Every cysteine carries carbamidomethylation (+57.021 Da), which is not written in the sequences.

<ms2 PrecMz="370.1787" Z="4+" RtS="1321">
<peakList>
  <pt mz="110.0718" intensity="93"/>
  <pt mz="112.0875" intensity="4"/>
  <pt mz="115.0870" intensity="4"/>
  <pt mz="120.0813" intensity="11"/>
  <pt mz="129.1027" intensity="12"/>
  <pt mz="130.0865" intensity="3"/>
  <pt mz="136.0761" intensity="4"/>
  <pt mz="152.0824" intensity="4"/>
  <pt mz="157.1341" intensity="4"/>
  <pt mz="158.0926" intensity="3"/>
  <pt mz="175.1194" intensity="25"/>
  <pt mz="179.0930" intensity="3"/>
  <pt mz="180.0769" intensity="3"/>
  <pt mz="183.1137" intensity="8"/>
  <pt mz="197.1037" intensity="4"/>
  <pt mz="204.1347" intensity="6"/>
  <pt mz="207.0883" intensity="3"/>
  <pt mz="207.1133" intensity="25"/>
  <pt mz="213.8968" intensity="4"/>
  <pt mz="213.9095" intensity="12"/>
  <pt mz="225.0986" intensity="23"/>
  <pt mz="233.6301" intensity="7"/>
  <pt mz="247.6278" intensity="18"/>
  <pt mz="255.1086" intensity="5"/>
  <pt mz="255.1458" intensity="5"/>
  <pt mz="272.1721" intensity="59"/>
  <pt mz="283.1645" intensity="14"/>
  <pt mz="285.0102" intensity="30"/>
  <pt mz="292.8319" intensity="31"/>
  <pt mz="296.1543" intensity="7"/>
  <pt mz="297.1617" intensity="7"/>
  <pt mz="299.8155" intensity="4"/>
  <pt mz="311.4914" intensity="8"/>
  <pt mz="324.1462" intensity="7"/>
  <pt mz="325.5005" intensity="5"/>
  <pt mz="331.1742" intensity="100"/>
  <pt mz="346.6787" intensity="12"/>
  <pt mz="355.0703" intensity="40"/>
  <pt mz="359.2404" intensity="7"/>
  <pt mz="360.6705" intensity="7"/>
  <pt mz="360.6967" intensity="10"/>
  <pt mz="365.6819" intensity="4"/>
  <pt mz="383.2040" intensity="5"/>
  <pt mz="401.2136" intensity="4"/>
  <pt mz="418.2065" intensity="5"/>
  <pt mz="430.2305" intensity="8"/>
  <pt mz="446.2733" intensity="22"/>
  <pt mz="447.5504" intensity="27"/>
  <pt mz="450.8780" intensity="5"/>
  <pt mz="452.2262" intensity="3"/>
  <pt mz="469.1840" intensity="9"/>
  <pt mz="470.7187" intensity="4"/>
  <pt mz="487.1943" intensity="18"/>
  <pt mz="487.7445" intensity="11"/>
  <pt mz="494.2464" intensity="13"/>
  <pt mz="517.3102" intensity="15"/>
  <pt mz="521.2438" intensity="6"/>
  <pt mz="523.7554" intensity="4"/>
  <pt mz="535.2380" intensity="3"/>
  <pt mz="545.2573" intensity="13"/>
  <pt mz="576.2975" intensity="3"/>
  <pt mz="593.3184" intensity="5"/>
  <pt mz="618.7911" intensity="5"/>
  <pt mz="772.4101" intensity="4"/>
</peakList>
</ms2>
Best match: HSFDDRYREPR - 99%
Monoisotopic mass: 1476.6858 Da; Error: -0.1 ppm; Backbone bonds with an ion: 8 of 10; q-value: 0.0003; Source protein: Dedicator of cytokinesis protein 10 (DOCK10, Q96BY6); Protein's organism: Homo sapiens
Fragment matches: y_7^3+ = 331.17, imm. H = 110.07, y_2 = 272.17, y_6^3+ = 292.83, y_10^3+ = 447.55, y_1 = 175.12, b_2 = 225.10, b_4 = 487.19, y_8-NH3^2+ = 545.26, y_7-NH3^2+ = 487.74, imm. F = 120.08, y_5^2+ = 360.70, b_4-H2O = 469.18, y_6-NH3^2+ = 430.23, y_2-NH3 = 255.15, y_9-NH3^2+ = 618.79, y_3-H2O = 383.20, y_3 = 401.21, imm. Y = 136.08, a_2 = 197.10, imm. R-NH3 = 112.09, y_1-NH3 = 158.09, b_2-H2O = 207.09
Likely interfering peptide: HRAEVASALR, charge 3, m/z 370.54; its peaks: y_3 = 359.24, y_4 = 446.27, b_4 = 494.25, y_5 = 517.31, b_5 = 593.32

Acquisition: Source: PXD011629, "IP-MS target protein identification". Sample details: material: SDS-PAGE gel band of immunoprecipitate; treatment: immunoprecipitation with monoclonal antibody; extract: antibody pull-down, in-gel digest. The protease used was trypsin. The peptide ions were fragmented by HCD.